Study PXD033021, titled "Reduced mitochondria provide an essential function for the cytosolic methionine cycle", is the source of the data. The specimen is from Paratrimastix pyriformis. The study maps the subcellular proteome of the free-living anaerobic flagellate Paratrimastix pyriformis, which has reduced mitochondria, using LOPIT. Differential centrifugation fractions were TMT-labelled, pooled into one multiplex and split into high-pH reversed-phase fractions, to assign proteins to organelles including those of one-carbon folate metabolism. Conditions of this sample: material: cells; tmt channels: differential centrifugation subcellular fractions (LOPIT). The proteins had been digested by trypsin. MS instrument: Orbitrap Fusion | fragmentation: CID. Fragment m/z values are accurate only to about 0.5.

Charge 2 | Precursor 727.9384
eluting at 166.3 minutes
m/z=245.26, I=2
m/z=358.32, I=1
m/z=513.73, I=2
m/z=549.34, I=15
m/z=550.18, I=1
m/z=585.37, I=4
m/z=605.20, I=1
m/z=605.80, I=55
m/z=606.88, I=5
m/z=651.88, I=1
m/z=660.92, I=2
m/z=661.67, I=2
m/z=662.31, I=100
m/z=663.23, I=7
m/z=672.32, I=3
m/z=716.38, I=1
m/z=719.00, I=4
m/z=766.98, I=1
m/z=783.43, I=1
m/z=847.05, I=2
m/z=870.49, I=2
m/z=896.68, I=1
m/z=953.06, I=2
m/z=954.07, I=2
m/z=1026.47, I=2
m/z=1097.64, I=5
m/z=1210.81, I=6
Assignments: 245.26 (y2), 358.32 (y3), 585.37 (b3), 672.32 (b4), 719.00 (parent-H2O 2+), 1026.47 (b8), 1097.64 (b9), 1210.81 (b10)
Sequence: (+229.16)-ELLSPEGAALIL
Estimated confidence: 90%
Modified residues: a TMT 6/10/11-plex tag on the N-terminus
Chemical formula: C64[13C]4H116N13[15N]O20
Precursor error: +1.9 ppm
Bonds covered: 5 of 11
Neutral mass: 1453.862 Da